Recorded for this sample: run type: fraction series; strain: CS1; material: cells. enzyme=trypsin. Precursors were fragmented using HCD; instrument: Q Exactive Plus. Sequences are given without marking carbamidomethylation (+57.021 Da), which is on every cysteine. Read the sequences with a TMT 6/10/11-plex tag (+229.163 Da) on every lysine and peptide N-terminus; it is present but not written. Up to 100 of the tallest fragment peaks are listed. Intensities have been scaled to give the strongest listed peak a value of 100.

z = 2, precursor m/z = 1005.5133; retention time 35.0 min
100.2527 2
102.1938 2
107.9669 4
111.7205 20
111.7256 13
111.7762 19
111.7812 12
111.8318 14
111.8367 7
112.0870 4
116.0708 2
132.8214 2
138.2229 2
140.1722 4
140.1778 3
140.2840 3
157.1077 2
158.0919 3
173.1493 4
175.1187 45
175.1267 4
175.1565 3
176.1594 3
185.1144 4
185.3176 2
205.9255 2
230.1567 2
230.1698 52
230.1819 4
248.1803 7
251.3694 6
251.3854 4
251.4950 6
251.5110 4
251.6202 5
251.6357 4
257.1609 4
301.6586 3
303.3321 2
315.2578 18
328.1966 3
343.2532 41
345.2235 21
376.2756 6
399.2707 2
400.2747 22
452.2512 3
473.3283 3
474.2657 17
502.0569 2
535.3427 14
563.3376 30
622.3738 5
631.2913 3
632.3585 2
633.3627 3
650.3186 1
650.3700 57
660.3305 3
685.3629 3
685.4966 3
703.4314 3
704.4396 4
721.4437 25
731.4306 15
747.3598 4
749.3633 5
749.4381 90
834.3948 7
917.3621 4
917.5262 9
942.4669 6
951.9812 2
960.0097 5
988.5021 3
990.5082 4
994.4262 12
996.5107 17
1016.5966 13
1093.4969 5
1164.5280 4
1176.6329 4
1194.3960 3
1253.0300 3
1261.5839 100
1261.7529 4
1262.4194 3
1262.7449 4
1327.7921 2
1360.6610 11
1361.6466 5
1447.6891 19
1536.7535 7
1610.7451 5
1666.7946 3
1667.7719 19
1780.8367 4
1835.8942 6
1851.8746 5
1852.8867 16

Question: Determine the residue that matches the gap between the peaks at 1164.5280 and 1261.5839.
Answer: Difference 97.0559, in line with proline (P) (residue mass 97.0528).

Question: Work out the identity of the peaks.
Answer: 175.1187: y1 +R, 345.2235: y3 +AV, 474.2657: y4 +E, 660.3305: y6 +GE, 747.3598: y7 +S, 834.3948: y8 +S, 994.4262: y9 +C, 1093.4969: y10 +V, 1164.5280: y11 +A, 1261.5839: y12 +P, 631.2913: y12^2, 1360.6610: y13 +V, 1447.6891: y14 +S, 1610.7451: y15 +Y, 1667.7719: y16 +G, 343.2532: b1 +L, 400.2747: b2 +G, 563.3376: b3 +Y, 650.3700: b4 +S, 749.4381: b5 +V, 917.5262: b7 +PA, 1016.5966: b8 +V, 1176.6329: b9 +C, 1536.7535: b13, 1835.8942: b16 +EAV, 157.1077: y1-H2O, 158.0919: y1-NH3, 257.1609: y2-NH3, 328.1966: y3-NH3, 632.3585: b4-H2O, 731.4306: b5-H2O, 315.2578: a1, 535.3427: a3, 622.3738: a4, 721.4437: a5, 996.5107: precursor-H2O^2, 112.0870: immonium R-NH3, 230.1698: cleaved tag

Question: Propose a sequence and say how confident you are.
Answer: LGYSVPAVCSSGEEAVR
How sure: secure
Alternative assignments: nothing close

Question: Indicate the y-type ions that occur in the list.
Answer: y1, y3, y4, y6, y7, y8, y9, y10, y11, y12, y13, y14, y15 and y16.

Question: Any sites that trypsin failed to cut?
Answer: No, none.